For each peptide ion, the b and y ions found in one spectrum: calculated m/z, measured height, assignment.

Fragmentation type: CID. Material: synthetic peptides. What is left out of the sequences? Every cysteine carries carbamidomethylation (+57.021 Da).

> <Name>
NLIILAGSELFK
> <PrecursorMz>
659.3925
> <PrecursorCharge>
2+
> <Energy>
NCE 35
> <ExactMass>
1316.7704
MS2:
228.134 ... 11 = b2
294.181 ... 13 = y2
340.684 ... 3 = y6^2+
341.218 ... 56 = b3
376.203 ... 2 = y7^2+
407.265 ... 6 = y3
432.745 ... 10 = y8^2+
454.302 ... 31 = b4
489.287 ... 3 = y9^2+
536.308 ... 19 = y4
545.829 ... 16 = y10^2+
567.386 ... 35 = b5
602.371 ... 10 = y11^2+
623.340 ... 44 = y5
638.424 ... 77 = b6
680.361 ... 98 = y6
695.445 ... 15 = b7
751.398 ... 50 = y7
782.477 ... 15 = b8
864.483 ... 52 = y8
911.520 ... 5 = b9
977.567 ... 100 = y9
1024.604 ... 15 = b10
1090.651 ... 27 = y10
1171.672 ... 24 = b11
//

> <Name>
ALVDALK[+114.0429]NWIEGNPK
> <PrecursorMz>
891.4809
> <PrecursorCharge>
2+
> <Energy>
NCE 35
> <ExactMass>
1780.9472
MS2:
284.197 ... 2 = b3
358.208 ... 5 = y3
399.224 ... 5 = b4
413.245 ... 1 = b7^2+
415.230 ... 27 = y4
470.261 ... 11 = b5
544.273 ... 42 = y5
583.345 ... 14 = b6
600.312 ... 8 = y9^2+
657.357 ... 37 = y6
684.370 ... 1 = b11^2+
692.373 ... 22 = y11^2+
712.880 ... 1 = b12^2+
749.886 ... 25 = y12^2+
769.902 ... 2 = b13^2+
799.420 ... 17 = y13^2+
818.428 ... 2 = b14^2+
825.483 ... 39 = b7
843.436 ... 36 = y7
855.962 ... 2 = y14^2+
939.526 ... 10 = b8
957.479 ... 100 = y8
1125.605 ... 12 = b9
1199.617 ... 62 = y9
1238.689 ... 20 = b10
1312.701 ... 21 = y10
1367.732 ... 16 = b11
1383.738 ... 11 = y11
1424.753 ... 6 = b12
1498.765 ... 10 = y12
1538.796 ... 26 = b13
1597.833 ... 1 = y13
//

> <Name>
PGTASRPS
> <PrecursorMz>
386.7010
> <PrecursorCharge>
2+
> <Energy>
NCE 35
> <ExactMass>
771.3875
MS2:
155.081 ... 33 = b2
203.103 ... 22 = y2
256.129 ... 33 = b3
327.166 ... 22 = b4
334.180 ... 11 = b7^2+
359.204 ... 22 = y3
446.236 ... 78 = y4
517.273 ... 78 = y5
570.299 ... 33 = b6
618.321 ... 100 = y6
675.342 ... 89 = y7
//

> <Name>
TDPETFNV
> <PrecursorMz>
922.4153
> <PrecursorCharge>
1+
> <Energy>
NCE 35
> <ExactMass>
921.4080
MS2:
443.177 ... 2 = b4
480.245 ... 6 = y4
544.225 ... 13 = b5
691.293 ... 79 = b6
706.341 ... 100 = y6
805.336 ... 48 = b7
//

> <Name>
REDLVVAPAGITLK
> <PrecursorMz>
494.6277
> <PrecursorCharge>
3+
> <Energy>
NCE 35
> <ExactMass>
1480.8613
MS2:
307.169 ... 4 = b5^2+
350.224 ... 81 = y7^2+
356.703 ... 44 = b6^2+
385.742 ... 34 = y8^2+
392.222 ... 95 = b7^2+
435.276 ... 22 = y9^2+
440.748 ... 4 = b8^2+
474.329 ... 2 = y4
476.267 ... 12 = b9^2+
514.262 ... 9 = b4
531.350 ... 8 = y5
561.319 ... 2 = b11^2+
602.387 ... 4 = y6
613.330 ... 38 = b5
699.440 ... 100 = y7
712.399 ... 41 = b6
770.477 ... 16 = y8
783.436 ... 28 = b7
869.545 ... 8 = y9
//

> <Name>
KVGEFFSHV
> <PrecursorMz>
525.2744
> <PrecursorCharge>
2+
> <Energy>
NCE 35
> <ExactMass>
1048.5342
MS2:
228.171 ... 7 = b2
255.145 ... 13 = y2
285.192 ... 1 = b3
342.177 ... 12 = y3
411.693 ... 2 = y7^2+
414.235 ... 7 = b4
461.227 ... 2 = y8^2+
466.735 ... 100 = b8^2+
489.246 ... 11 = y4
561.303 ... 4 = b5
636.314 ... 24 = y5
708.372 ... 12 = b6
765.357 ... 5 = y6
795.404 ... 27 = b7
822.378 ... 89 = y7
921.446 ... 65 = y8
932.462 ... 11 = b8
//

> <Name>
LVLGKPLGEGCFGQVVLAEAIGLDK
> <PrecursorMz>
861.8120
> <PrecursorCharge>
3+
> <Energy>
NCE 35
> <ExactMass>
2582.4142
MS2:
262.140 ... 5 = y2
326.244 ... 4 = b3
375.224 ... 10 = y3
432.245 ... 39 = y4
454.284 ... 1 = b9^2+
482.795 ... 1 = b10^2+
511.360 ... 15 = b5
514.803 ... 3 = y10^2+
545.329 ... 24 = y5
562.810 ... 2 = b11^2+
564.337 ... 2 = y11^2+
608.413 ... 3 = b6
616.366 ... 23 = y6
628.366 ... 1 = y12^2+
636.344 ... 1 = b12^2+
656.877 ... 4 = y13^2+
664.855 ... 8 = b13^2+
721.497 ... 9 = b7
728.884 ... 24 = b14^2+
730.411 ... 8 = y14^2+
745.409 ... 53 = y7
778.519 ... 75 = b8
816.446 ... 76 = y8
827.953 ... 36 = b16^2+
838.937 ... 2 = y16^2+
884.495 ... 14 = b17^2+
907.561 ... 8 = b9
920.013 ... 20 = b18^2+
929.530 ... 76 = y9
931.969 ... 7 = y18^2+
964.583 ... 3 = b10
984.535 ... 11 = b19^2+
1020.053 ... 32 = b20^2+
1028.599 ... 100 = y10
1037.038 ... 13 = y20^2+
1076.595 ... 39 = b21^2+
1101.085 ... 6 = y21^2+
1105.106 ... 18 = b22^2+
1124.613 ... 7 = b11
1127.667 ... 22 = y11
1129.596 ... 12 = y22^2+
1161.648 ... 16 = b23^2+
1186.138 ... 33 = y23^2+
1219.162 ... 9 = b24^2+
1235.672 ... 2 = y24^2+
1255.726 ... 5 = y12
1271.682 ... 5 = b12
1312.747 ... 7 = y13
1328.703 ... 7 = b13
1456.762 ... 2 = b14
1459.816 ... 2 = y14
1555.830 ... 1 = b15
//

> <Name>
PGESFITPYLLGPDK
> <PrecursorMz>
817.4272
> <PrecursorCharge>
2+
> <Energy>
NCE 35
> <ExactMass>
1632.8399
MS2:
262.140 ... 1 = y2
284.124 ... 13 = b3
359.193 ... 4 = y3
371.156 ... 10 = b4
416.214 ... 13 = y4
502.277 ... 2 = y9^2+
518.225 ... 14 = b5
529.298 ... 9 = y5
631.309 ... 20 = b6
632.353 ... 5 = y11^2+
642.382 ... 6 = y6
675.869 ... 3 = y12^2+
732.356 ... 20 = b7
740.390 ... 2 = y13^2+
768.901 ... 11 = y14^2+
805.445 ... 12 = y7
902.498 ... 71 = y8
992.472 ... 5 = b9
1003.546 ... 100 = y9
1105.556 ... 6 = b10
1116.630 ... 60 = y10
1218.641 ... 13 = b11
1263.698 ... 17 = y11
1275.662 ... 3 = b12
1350.730 ... 15 = y12
1372.715 ... 2 = b13
1479.773 ... 2 = y13
1487.742 ... 7 = b14
1536.794 ... 2 = y14
//

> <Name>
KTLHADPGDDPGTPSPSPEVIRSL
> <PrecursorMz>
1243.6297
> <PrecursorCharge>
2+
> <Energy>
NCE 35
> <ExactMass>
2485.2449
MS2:
480.293 ... 2 = b4
551.330 ... 3 = b5
587.388 ... 1 = y5
666.357 ... 46 = b6
813.483 ... 2 = y7
935.458 ... 21 = b9
997.568 ... 4 = y9
1050.485 ... 71 = b10
1072.516 ... 3 = y21^2+
1129.058 ... 3 = y22^2+
1134.566 ... 1 = b22^2+
1179.582 ... 4 = y23^2+
1181.652 ... 10 = y11
1204.559 ... 1 = b12
1305.607 ... 3 = b13
1339.722 ... 2 = y13
1436.774 ... 100 = y14
1551.801 ... 16 = y15
1820.902 ... 45 = y18
1935.929 ... 2 = y19
//